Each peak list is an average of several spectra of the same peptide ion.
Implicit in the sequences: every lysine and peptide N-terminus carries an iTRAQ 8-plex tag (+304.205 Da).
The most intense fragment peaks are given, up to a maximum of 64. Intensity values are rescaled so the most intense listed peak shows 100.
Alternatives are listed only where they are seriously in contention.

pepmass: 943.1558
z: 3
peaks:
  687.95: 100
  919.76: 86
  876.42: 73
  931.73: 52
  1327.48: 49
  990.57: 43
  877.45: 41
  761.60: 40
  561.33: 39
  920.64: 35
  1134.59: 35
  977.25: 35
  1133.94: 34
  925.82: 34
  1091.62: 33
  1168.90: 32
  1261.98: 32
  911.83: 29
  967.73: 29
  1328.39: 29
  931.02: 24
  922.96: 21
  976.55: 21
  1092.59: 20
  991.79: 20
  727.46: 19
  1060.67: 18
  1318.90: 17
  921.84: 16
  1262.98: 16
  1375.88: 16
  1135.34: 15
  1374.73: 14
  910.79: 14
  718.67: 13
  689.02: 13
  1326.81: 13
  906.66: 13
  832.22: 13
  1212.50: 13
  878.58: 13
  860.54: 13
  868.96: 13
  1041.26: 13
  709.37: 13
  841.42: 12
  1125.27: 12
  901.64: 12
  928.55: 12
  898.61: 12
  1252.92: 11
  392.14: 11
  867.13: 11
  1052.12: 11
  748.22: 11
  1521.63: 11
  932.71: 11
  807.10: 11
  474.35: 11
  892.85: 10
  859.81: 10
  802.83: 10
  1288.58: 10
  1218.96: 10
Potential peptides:
#1 SPQSQITDNVFSQTNPAFSSVLR (strong)
Modified residues: only the fixed ones; Calculated monoisotopic mass: 2826.4455 Da; Intensity explained: 48%; Backbone bonds with an ion: 10 of 22; From protein: Berberine bridge enzyme-like 19 (At4g20830, Q9SVG4); Residues: 49-71
Peak identities:
- b14(2+), 919.76
- y8, 876.42
- b22(2+), 1327.48
- y9, 990.57
- y8 isotope, 877.45
- b11(2+), 761.60
- y5, 561.33
- b18(2+), 1133.94
- y10, 1091.62
- b19-18(2+), 1168.90
- b21-18(2+), 1261.98
- b15-18(2+), 967.73
- b15(2+), 976.55
- y10 isotope, 1092.59
- y13(2+), 727.46
- b17(2+), 1060.67
- b10 isotope, 1375.88
- b10, 1374.73
- b13(2+), 868.96
- b18-18(2+), 1125.27
- b6-17, 928.55
- b1, 392.14
- b11, 1521.63
- y4, 474.35
- y22(2+), 1218.96

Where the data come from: organism=Arabidopsis thaliana. Fragmentation method: CID. Low-resolution MS/MS; allow 0.5 m/z on fragment masses.